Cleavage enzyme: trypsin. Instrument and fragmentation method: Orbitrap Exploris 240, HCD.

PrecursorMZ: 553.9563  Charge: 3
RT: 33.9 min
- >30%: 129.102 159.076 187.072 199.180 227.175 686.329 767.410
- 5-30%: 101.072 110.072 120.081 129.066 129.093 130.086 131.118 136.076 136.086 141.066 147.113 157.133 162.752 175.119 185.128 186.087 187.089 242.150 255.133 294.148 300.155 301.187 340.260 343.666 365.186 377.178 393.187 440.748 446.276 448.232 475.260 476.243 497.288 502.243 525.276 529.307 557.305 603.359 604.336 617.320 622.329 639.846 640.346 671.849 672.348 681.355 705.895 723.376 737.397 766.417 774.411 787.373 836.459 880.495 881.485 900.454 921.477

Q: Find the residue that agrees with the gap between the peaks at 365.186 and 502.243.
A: It works out to 137.057, which fits histidine (H) (residue mass 137.059).

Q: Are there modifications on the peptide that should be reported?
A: Yes, the peptide is modified: oxidation on M14.

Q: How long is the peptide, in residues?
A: It contains 15 residues.

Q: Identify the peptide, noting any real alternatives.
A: DALQGFKITPSHAM(+15.99)K
Match probability: 99%

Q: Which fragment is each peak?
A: y(1)+ +K 147.113, y(2)+ +M(+15.99) 294.148, y(3)+ +A 365.186, y(4)+ +H 502.243, y(6)+ +PS 686.329, y(6)++ 343.666, y(7)+ +T 787.373, y(8)+ +I 900.454, y(13)++ 737.397, b(2)+ +DA 187.072, b(3)+ +L 300.155, y(1)-H2O+ 129.102, y(1)-NH3+ 130.086, y(3)-CH4SO+ 301.187, y(5)-CH4SO+ 525.276, y(6)-CH4SO+ 622.329, y(7)-CH4SO+ 723.376, y(8)-CH4SO+ 836.459, y(12)-H2O++ 671.849, y(12)-NH3++ 672.348, a(2)+ 159.076, internal PSHA 393.187, internal GFKI 446.276, imm. Q 101.072, imm. H 110.072, imm. F 120.081